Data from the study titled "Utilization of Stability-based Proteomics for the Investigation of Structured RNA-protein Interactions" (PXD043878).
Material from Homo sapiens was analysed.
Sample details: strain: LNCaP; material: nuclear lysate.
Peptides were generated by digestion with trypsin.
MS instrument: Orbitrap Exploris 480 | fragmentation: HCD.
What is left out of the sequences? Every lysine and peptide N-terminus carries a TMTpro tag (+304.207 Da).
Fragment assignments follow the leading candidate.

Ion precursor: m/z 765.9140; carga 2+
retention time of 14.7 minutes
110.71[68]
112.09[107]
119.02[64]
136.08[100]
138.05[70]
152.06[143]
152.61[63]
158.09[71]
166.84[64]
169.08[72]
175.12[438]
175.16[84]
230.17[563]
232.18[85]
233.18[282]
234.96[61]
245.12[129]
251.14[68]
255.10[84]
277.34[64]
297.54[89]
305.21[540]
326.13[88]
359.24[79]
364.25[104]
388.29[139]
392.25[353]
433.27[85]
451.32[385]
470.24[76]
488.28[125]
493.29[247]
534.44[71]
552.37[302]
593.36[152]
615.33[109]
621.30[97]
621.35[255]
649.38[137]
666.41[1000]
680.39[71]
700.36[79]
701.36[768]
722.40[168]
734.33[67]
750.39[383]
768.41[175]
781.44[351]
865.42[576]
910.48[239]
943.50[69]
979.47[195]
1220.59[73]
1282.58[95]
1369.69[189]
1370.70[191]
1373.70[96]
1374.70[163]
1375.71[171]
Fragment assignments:
451.32: y(1)
552.37: y(2)
666.41: y(3)
781.44: y(4)
910.48: y(5)
392.25: b(1)
493.29: b(2)
621.35: b(3)
750.39: b(4)
865.42: b(5)
979.47: b(6)
649.38: y(3)-NH3
364.25: a(1)
593.36: a(3)
722.40: a(4)
305.21: intact tag
Best candidate: STQEN[Deamidated]NTK [very strong, 99%]
Modified residues: deamidation on N5
Formula: C51[13C]14H109N13[15N]4O24
Calculated mass: 1529.8182 Da
Error: -3.1 ppm
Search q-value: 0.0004
From protein: Nucleolysin TIAR (TIAL1, Q01085)
Species: Homo sapiens
Measured neutral mass: 1529.813 Da